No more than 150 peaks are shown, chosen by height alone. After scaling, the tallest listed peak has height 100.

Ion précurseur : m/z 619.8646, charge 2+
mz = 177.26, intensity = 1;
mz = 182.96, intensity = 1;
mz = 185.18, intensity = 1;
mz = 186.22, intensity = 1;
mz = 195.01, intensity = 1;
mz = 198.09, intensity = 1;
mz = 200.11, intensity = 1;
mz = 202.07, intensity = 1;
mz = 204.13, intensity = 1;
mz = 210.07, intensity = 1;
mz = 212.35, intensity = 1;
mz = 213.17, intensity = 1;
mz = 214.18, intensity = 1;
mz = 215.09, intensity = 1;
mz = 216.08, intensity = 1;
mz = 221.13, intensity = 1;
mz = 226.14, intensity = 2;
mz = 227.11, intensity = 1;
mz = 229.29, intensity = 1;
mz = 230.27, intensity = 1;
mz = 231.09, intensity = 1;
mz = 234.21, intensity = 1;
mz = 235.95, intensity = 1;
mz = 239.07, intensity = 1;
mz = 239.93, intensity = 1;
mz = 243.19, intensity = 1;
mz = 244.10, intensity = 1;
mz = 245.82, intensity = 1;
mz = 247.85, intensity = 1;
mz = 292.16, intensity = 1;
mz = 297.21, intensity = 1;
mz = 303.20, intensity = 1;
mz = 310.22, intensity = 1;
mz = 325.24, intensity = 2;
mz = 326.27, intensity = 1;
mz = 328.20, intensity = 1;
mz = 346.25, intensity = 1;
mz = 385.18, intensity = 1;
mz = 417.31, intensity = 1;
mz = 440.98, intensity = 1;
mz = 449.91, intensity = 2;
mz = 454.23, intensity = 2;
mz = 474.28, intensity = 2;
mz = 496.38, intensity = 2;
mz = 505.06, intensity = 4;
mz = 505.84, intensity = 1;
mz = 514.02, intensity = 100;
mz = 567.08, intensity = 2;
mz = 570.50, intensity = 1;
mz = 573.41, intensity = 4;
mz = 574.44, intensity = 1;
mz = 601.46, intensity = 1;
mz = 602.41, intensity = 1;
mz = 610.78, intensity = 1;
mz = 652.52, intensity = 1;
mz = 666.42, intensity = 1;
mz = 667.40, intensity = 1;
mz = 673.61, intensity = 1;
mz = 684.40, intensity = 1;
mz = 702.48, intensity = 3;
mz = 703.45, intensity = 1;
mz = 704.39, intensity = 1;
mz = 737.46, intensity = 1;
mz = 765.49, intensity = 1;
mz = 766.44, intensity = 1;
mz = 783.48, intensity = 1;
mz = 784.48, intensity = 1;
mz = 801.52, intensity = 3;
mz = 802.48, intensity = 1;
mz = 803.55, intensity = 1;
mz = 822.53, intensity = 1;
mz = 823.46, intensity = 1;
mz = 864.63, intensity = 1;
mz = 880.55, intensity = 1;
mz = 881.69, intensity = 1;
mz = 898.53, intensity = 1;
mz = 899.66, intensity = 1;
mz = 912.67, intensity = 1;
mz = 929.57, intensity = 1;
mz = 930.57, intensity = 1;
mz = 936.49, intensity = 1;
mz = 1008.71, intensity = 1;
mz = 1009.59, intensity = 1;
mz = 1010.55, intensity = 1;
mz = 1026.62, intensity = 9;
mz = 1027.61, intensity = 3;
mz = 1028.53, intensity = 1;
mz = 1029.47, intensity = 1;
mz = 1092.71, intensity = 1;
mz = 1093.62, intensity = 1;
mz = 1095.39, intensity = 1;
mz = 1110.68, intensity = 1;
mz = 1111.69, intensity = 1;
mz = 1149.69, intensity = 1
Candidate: VIPQVEVGNRK (confidence 99%)
Mods: none
Calculated monoisotopic mass: 1237.7143 Da
Matched intensity: 82%
Bonds covered: 5 of 10
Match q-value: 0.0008
Protein: SWI/SNF chromatin-remodeling complex subunit SNF5 (SNF5, P18480)
Species: Saccharomyces cerevisiae
Precursor neutral mass: 1237.715 Da
Peak assignments:
- y4, 474.28
- y9-H2O 2+, 505.06
- y9 2+, 514.02
- y5, 573.41
- y5 M+1, 574.44
- y6, 702.48
- y6 M+1, 703.45
- y7, 801.52
- y7 M+1, 802.48
- y9, 1026.62
- y9 M+1, 1027.61

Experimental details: This sample is of Saccharomyces cerevisiae origin. Sample conditions: material: Snf2-GFP affinity purification; extract: GFP nanobody pull-down, in-gel trypsin digest. Peptides were generated by digestion with trypsin. The instrument used was Orbitrap Fusion. Fragment tolerance: 0.5 m/z.